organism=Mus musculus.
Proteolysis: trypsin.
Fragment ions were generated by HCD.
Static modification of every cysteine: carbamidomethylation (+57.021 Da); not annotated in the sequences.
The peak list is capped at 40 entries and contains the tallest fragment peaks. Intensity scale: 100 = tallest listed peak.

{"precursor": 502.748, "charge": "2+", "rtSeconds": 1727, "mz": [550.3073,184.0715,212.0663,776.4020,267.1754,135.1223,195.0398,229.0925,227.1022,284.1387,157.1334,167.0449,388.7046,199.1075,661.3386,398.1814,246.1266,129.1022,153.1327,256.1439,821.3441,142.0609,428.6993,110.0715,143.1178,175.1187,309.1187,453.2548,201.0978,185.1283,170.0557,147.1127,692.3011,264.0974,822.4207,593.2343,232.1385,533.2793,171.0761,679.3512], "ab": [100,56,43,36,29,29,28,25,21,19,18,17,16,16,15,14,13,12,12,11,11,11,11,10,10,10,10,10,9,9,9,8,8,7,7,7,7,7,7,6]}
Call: NNPEPWNK[Label:13C(6)]
Probability: 99%
Also possible: -
Calculated monoisotopic mass: 1003.4819 Da
Matched intensity: 61%
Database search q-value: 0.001
Protein's organism: Mus musculus
Neutral mass: 1003.481 Da
Order not shown by the fragments: none
Peak assignments:
- y1+, 153.1327
- y2+, 267.1754
- y3+, 453.2548
- y4+, 550.3073
- y5+, 679.3512
- y6+, 776.4020
- y6++, 388.7046
- b2+, 229.0925
- y1-H2O+, 135.1223
- y4-NH3+, 533.2793
- y5-H2O+, 661.3386
- b2-NH3+, 212.0663
- b3-NH3+, 309.1187
- a2+, 201.0978
- int. PE-CO, 199.1075
- int. PE, 227.1022
- int. PW-CO, 256.1439
- int. PW, 284.1387
- int. PWN, 398.1814